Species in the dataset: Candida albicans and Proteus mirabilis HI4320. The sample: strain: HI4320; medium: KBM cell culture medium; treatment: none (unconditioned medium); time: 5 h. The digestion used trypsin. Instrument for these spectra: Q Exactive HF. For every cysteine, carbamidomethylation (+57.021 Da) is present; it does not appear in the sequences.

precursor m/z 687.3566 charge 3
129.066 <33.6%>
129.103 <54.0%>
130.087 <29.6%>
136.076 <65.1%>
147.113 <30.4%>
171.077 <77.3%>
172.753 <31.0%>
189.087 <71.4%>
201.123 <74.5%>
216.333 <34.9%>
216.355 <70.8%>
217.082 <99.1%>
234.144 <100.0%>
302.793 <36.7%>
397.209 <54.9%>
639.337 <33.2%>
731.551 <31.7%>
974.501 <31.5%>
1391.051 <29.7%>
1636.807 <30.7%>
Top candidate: TDLSADINEHLIVELYSK
Confidence: 0.90
Theoretical neutral mass: 2059.0474 Da
Backbone bonds with an ion: 5 of 17
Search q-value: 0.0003
Measured neutral mass: 2059.048 Da
Marked peaks: 129.103 -> y(1)-H2O | 130.087 -> y(1)-NH3 | 136.076 -> immonium Y | 147.113 -> y(1) | 189.087 -> a(2) | 201.123 -> int(LS) | 217.082 -> b(2) | 234.144 -> y(2) | 397.209 -> y(3) | 639.337 -> y(5)